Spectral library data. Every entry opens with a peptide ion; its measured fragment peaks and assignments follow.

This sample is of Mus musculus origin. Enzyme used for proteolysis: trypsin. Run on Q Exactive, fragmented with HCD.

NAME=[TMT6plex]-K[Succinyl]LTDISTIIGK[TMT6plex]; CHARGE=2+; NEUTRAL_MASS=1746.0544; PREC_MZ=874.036
Product m/z	height	annotation
110.072	10
120.081	15
136.076	9
173.150	6
176.160	5
184.097	6
186.153	9
188.160	10
230.171	100	whole tag
247.197	17
298.140	5
315.260	5
343.254	6
358.266	11	y1-H2O
376.276	29	y1
430.287	13	a1
433.298	47	y2
458.282	44	b1
471.351	5
473.329	11
546.383	27	y3
571.366	15	b2
659.469	7	y4
687.425	11
760.515	8	y5
787.440	49	b4
824.028	16
847.547	15	y6
865.030	6	prec-H2O++
900.527	11	b5
960.632	16	y7
987.561	4	b6
1070.596	8	b7-H2O
1075.660	5	y8
1088.607	6	b7
1176.709	5	y9
1183.679	5	b8-H2O
1201.690	5	b8
1289.789	7	y10
1591.953	7
ID confidence: 0.90

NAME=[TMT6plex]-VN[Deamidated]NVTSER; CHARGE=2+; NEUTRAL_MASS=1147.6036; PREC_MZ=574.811
Product m/z	height	annotation
102.055	8	immonium E
116.071	12
142.086	12
144.102	9
158.092	15	y1-NH3
158.117	64
175.119	66	y1
184.133	9
186.076	65
188.128	30
200.128	8
230.170	100	whole tag
244.155	8
269.124	9
301.244	12	a1
304.161	15	y2
329.171	14
329.238	13	b1
345.197	12
373.197	14
375.250	11
376.238	14
376.275	27
414.187	12
414.222	17
440.202	9
444.266	37	b2
474.240	16
516.758	13
517.260	13
525.763	31
558.308	31	b3
577.286	12
629.382	16	a4
657.285	8
657.377	15	b4
705.352	28	y6
820.376	9	y7
991.484	14
993.491	18
ID confidence: 0.99

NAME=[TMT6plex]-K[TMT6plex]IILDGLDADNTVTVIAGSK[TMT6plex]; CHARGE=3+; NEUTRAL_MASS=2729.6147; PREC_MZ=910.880
Product m/z	height	annotation
110.072	15
120.081	12
173.129	14	internal-TV-CO
201.123	12	internal-TV
230.170	77	whole tag
294.218	11	b1++
336.763	12
350.760	19	b2++
376.276	48	y1
393.305	8
407.302	23	b3++
463.308	29	y2
463.844	15	b4++
520.330	100	y3
521.361	98	b5++
549.869	23	b6++
587.429	20	b1
591.367	95	y4
592.414	10
602.373	8
606.411	14	b7++
663.924	73	b8++
699.431	20
699.944	10
700.513	10	b2
704.451	59	y5
756.956	41	b10++
757.458	42	b10++ isotope
803.520	18	y6
813.597	13	b3
813.978	29	b11++
842.499	13
855.497	25	b12-H2O++
855.997	34	b12-H2O++ isotope
864.502	12	b12++
904.567	40	y7
926.681	7	b4
947.045	9
955.554	16	b14-H2O++
1041.707	22	b5
ID confidence: 0.99

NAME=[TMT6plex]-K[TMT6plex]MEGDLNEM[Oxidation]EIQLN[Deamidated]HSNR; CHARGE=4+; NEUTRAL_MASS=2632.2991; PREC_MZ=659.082
Product m/z	height	annotation
102.056	10	immonium E
110.072	11	immonium H
120.081	8
158.092	6	y1-NH3
175.119	45	y1
229.082	7
230.170	46	whole tag
259.075	7	internal-EM[Oxidation]-H2O
273.212	9
277.085	6	internal-EM[Oxidation]
286.151	6
287.135	7
301.208	17
304.162	100
376.194	11	y3
376.276	15
424.260	8	b3++
464.271	10
498.302	8
510.284	71	b5++
513.253	60	y4
521.293	8
566.826	17	b6++
587.324	13
623.343	7
623.847	42	b7++
628.280	15	y5
674.371	10
684.356	9
688.368	34	b8++
729.888	12
741.365	10	y6
761.886	7	b9++
785.403	10
794.409	11
826.407	7	b10++
869.421	6	y7
1013.515	30
1160.549	6
1161.551	7
ID confidence: 0.98